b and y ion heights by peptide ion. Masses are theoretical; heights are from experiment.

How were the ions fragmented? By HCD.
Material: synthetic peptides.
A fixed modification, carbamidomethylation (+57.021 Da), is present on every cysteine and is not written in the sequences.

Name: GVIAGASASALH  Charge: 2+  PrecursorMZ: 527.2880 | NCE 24
156.077 (int. 11) [y_1]
157.097 (int. 17) [b_2]
269.161 (int. 6) [y_2]
270.181 (int. 100) [b_3]
340.198 (int. 6) [y_3]
341.218 (int. 45) [b_4]
357.182 (int. 1) [y_8^2]
392.701 (int. 5) [y_9^2]
398.240 (int. 9) [b_5]
427.230 (int. 11) [y_4]
449.243 (int. 62) [y_10^2]
469.277 (int. 11) [b_6]
498.267 (int. 12) [y_5]
556.309 (int. 4) [b_7]
585.299 (int. 26) [y_6]
656.336 (int. 14) [y_7]
713.358 (int. 77) [y_8]
784.395 (int. 57) [y_9]
897.479 (int. 8) [y_10]
898.499 (int. 3) [b_11]

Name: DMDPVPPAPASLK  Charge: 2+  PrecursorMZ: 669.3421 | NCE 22
247.075 (int. 5) [b_2]
362.102 (int. 16) [b_3]
390.734 (int. 28) [y_8^2]
459.154 (int. 14) [b_4]
488.795 (int. 34) [y_10^2]
515.319 (int. 4) [y_5]
546.308 (int. 13) [y_11^2]
558.223 (int. 36) [b_5]
655.276 (int. 1) [b_6]
683.409 (int. 4) [y_7]
780.461 (int. 100) [y_8]
823.365 (int. 2) [b_8]
879.530 (int. 3) [y_9]
976.583 (int. 18) [y_10]
1091.609 (int. 4) [y_11]

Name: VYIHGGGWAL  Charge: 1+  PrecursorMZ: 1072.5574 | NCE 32
263.139 (int. 27) [b_2]
513.282 (int. 51) [b_4]
570.303 (int. 25) [b_5]
627.325 (int. 15) [b_6]
684.346 (int. 49) [b_7]
697.342 (int. 100) [y_7]
810.426 (int. 25) [y_8]
870.426 (int. 41) [b_8]
941.463 (int. 44) [b_9]
973.489 (int. 7) [y_9]

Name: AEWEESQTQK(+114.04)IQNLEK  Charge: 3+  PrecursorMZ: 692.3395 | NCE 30
147.113 (int. 62) [y_1]
201.087 (int. 86) [b_2]
276.155 (int. 53) [y_2]
389.239 (int. 27) [y_3]
493.785 (int. 20) [y_7^2]
503.282 (int. 38) [y_4]
631.341 (int. 100) [y_5]
715.884 (int. 41) [y_11^2]
744.425 (int. 85) [y_6]
780.405 (int. 75) [y_12^2]
844.926 (int. 72) [y_13^2]
937.966 (int. 78) [y_14^2]
986.563 (int. 33) [y_7]
1002.487 (int. 48) [y_15^2]
1114.621 (int. 19) [y_8]
1215.669 (int. 40) [y_9]